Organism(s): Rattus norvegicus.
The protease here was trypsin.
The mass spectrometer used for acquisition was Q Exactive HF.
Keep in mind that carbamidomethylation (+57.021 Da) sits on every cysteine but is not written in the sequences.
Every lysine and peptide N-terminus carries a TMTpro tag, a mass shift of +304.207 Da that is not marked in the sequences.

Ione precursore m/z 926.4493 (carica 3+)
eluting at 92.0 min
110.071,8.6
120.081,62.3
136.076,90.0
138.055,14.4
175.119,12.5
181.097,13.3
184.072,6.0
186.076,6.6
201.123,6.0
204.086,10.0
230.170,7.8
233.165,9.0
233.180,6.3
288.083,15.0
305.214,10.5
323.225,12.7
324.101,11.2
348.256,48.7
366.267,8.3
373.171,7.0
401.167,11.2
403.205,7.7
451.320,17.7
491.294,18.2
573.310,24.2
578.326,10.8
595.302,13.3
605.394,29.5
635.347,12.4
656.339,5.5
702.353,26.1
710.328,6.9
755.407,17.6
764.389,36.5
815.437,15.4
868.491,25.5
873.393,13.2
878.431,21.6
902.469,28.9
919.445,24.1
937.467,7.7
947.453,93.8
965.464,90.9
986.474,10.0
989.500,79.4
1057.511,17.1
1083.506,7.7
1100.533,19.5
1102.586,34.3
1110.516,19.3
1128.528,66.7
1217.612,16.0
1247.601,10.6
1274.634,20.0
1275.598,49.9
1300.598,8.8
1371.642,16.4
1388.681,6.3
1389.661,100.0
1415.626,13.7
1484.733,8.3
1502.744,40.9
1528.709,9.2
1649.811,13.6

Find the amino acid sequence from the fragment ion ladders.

Precursor (3+) at m/z 926.4493: neutral mass 2776.326 Da.

y-ion series, C-terminus onward, starting at 19.018 (water plus a proton):
y1 175.119: +156.101 = R
y(n) 403.205: +228.086 = a gap that fits M + P, or N + N (order open)
y(n) 573.310: +170.105 = a gap that fits A + V, or G + L/I (order open)
y(n) 702.353: +129.043 = E
y(n) 815.437: +113.084 = L/I
y(n) 902.469: +87.032 = S
y(n) 989.500: +87.031 = S
y(n) 1102.586: +113.086 = L/I
y(n) 1217.612: +115.026 = D
y(n) 1274.634: +57.022 = G
y(n) 1389.661: +115.027 = a gap consistent with D
y(n) 1502.744: +113.083 = L/I
y(n) 1649.811: +147.067 = F
Remaining mass between the last y ion and MH+: 1127.52 = a gap, not read here

b series from the N-terminal end, starting value H+ (1.007):
b1 491.294: +490.287 = W with the terminal +304.21
b2 578.326: +87.032 = S
b3 635.347: +57.021 = G
b4 764.389: +129.042 = E
b5 878.431: +114.042 = N
b6 965.464: +87.033 = S
b7 1128.528: +163.064 = Y
b8 1275.598: +147.070 = F
b9 1388.681: +113.083 = L/I

So far the sequence reads WSGENSYFL<115.027>GDLSSLE<170.105><228.086>R, with masses in place of the unread parts. I and L are not distinguished.

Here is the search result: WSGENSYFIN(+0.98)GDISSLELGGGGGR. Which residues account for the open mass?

115.027: N(+0.98), 115.027 by calculation
170.105: LG, 170.106 by calculation
228.086: GGGG, 228.086 by calculation
The whole peptide comes to 2776.326 Da, against 2776.326 measured.

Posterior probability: 0.99
Assignments: y15 = 1389.661, b6-H2O = 947.453, b6 = 965.464, immonium Y = 136.076, y11 = 989.500, b7 = 1128.528, immonium F = 120.081, b8 = 1275.598, y16 = 1502.744, b4 = 764.389, y12 = 1102.586, y10 = 902.469, y8 = 702.353, y7 = 573.310, b5 = 878.431, y14 = 1274.634, a7 = 1100.533, b7-H2O = 1110.516, b1 = 491.294, b9-NH3 = 1371.642, y13 = 1217.612, y9 = 815.437, internal-N(+0.98)GD = 288.083, y17 = 1649.811, y1 = 175.119, b3 = 635.347, internal-IN(+0.98)GD = 401.167, b2 = 578.326, a8 = 1247.601, whole tag = 305.214, y16-H2O = 1484.733, y5 = 403.205, a6 = 937.467, internal-GDIS = 373.171, b9 = 1388.681, internal-IS = 201.123